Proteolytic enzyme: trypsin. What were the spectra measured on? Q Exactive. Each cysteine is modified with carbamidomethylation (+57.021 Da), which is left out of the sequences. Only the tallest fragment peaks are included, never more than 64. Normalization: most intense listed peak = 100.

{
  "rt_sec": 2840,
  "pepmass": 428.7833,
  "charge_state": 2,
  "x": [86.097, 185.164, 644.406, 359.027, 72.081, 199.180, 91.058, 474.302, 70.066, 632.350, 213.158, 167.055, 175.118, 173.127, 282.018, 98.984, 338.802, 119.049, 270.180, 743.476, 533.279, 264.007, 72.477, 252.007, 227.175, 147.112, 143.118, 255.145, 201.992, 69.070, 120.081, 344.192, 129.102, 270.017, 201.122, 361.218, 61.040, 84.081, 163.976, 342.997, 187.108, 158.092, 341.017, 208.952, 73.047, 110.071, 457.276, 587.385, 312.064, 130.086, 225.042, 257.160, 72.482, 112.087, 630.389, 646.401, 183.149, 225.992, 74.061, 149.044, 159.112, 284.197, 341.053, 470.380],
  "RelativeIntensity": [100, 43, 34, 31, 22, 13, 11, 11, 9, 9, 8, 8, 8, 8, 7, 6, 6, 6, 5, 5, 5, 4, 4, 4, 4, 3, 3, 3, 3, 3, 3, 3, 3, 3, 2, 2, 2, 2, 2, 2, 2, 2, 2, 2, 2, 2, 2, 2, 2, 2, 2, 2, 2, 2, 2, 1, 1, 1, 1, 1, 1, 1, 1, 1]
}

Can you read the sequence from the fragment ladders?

At charge 2+, a precursor m/z of 428.7833 gives a neutral mass of 855.552 Da.

y series | from C-terminus | start H2O + H+ (19.018):
y1 175.118: +156.100 = R
y3 361.218: +186.100 = a gap that fits S + V (order open)
y4 474.302: +113.084 = L/I
y5 587.385: +113.083 = L/I
y6 644.406: +57.021 = G
y7 743.476: +99.070 = V
End of the y ladder to MH+: 113.08 = L/I

b ions read from the N-terminal end; the starting point is a proton (1.007):
b2 213.158: +212.151 = a gap that fits L/I + V (order open)
b3 270.180: +57.022 = G

These steps get as far as LVGLL[186.100]R, leaving the gaps open. L = Leu or Ile.

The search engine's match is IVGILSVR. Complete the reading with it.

SV accounts for the 186.100 gap (calc. 186.100).
Total: 855.554 Da calculated, 855.552 Da from the precursor.

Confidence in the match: 99%
Ions assigned:
V immonium: 72.08
L/I immonium: 86.10
R-NH3 immonium: 112.09
y1-NH3: 158.09
internal SV-CO: 159.11
internal LS-CO: 173.13
y1: 175.12
a2: 185.16
internal SV: 187.11
internal IL-CO: 199.18
internal LS: 201.12
b2: 213.16
internal IL: 227.18
y2-NH3: 257.16
b3: 270.18
internal GIL: 284.20
y3-NH3: 344.19
y3: 361.22
y4-NH3: 457.28
y4: 474.30
y5: 587.39
y6: 644.41
y7: 743.48